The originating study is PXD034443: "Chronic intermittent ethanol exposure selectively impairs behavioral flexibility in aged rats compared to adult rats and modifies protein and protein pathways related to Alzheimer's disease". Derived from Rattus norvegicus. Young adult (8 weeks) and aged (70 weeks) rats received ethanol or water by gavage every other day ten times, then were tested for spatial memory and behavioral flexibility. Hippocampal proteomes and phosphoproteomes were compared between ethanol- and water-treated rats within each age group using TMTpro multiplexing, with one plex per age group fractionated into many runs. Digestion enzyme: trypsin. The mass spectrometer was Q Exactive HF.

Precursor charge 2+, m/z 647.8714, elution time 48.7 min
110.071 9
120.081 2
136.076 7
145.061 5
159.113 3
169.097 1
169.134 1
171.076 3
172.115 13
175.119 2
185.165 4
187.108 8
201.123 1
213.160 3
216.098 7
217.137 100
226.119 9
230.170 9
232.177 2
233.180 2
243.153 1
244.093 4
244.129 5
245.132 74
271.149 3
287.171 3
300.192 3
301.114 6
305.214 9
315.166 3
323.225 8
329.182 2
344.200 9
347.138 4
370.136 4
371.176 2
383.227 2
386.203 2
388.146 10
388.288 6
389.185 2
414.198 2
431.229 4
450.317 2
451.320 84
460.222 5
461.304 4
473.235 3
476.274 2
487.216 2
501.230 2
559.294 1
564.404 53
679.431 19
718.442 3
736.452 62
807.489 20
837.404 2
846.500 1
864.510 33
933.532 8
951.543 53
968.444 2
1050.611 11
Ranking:
#1 MLVSGAGDIK[+304.2071] [confident]
Modified residues: a TMTpro tag on K10; Calculated monoisotopic mass: 1293.7287 Da; Backbone bonds with an ion: 8 of 9; Precursor neutral mass: 1293.728 Da
Matched peaks: 145.061 SG internal; 159.113 VS-CO internal; 169.097 VS-H2O internal; 185.165 LV-CO internal; 187.108 VS internal; 213.160 LV internal; 216.098 SGA internal; 217.137 a2; 226.119 VSG-H2O internal; 244.093 AGD internal; 244.129 VSG internal; 245.132 b2; 300.192 LVS internal; 301.114 GAGD internal; 305.214 whole tag; 315.166 VSGA internal; 344.200 b3; 431.229 b4; 451.320 y1; 476.274 y7++; 559.294 b6; 564.404 y2; 679.431 y3; 718.442 y4-H2O; 736.452 y4; 807.489 y5; 846.500 y6-H2O; 864.510 y6; 933.532 y7-H2O; 951.543 y7; 1050.611 y8